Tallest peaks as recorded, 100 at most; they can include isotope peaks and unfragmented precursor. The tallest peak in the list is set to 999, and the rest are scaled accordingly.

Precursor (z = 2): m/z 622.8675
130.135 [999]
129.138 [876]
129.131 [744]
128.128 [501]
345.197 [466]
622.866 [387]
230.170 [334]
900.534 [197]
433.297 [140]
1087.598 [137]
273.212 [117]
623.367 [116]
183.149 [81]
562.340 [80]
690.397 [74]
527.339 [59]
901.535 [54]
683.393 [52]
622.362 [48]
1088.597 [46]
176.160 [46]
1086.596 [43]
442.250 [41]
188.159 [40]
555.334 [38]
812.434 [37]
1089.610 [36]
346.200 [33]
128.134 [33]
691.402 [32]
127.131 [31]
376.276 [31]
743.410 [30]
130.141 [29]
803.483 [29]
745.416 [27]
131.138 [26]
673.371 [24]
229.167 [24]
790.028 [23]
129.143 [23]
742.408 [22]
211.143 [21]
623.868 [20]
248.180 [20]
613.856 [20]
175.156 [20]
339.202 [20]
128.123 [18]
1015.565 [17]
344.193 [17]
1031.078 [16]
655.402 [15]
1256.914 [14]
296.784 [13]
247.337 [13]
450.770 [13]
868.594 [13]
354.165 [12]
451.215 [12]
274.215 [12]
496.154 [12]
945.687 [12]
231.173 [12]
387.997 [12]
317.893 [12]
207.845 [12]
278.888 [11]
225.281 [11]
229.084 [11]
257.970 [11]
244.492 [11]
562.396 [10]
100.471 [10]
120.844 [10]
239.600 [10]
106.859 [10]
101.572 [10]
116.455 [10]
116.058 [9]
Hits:
  (tmt)-DPIQEGK(tmt) (prob. 99%)
Mods: a TMT 6/10/11-plex tag on the N-terminus and a TMT 6/10/11-plex tag on K7 | Formula: C49[13C]8H95N11[15N]2O17 | Precursor mass error: +2.1 ppm | Backbone bonds with an ion: 6 of 6 | Neutral mass: 1243.720 Da | Specificity: one end was not made by the enzyme | Residues whose order the peaks leave open: none
Annotated peaks:
reporter	127.131
reporter	128.123
reporter	128.128
reporter	128.134
reporter	129.131
reporter	129.138
reporter	129.143
reporter	130.135
reporter	130.141
reporter	131.138
internal-PI-CO	183.149
internal-PI	211.143
intact tag	230.170
intact tag isotope	231.173
internal-PIQ	339.202
b1	345.197
b1 isotope	346.200
y1	376.276
y2	433.297
b2	442.250
y6^2	450.770
a3	527.339
b3	555.334
y3	562.340
prec-H2O^2	613.856
prec^2	622.866
prec^2 isotope	623.367
prec^2 2nd isotope	623.868
a4	655.402
y4-NH3	673.371
b4	683.393
y4	690.397
y4 isotope	691.402
y5	803.483
b5	812.434
y6	900.534
y6 isotope	901.535

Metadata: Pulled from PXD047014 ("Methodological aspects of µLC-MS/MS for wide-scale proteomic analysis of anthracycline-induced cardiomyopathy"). Organism: Oryctolagus cuniculus. Recorded for this sample: strain: New Zealand White; material: left ventricular myocardium; tmt channels: daunorubicin-treated and saline control, 3 animals each. The protein sample was treated with trypsin for digestion. How were the spectra acquired? On Q Exactive, using HCD.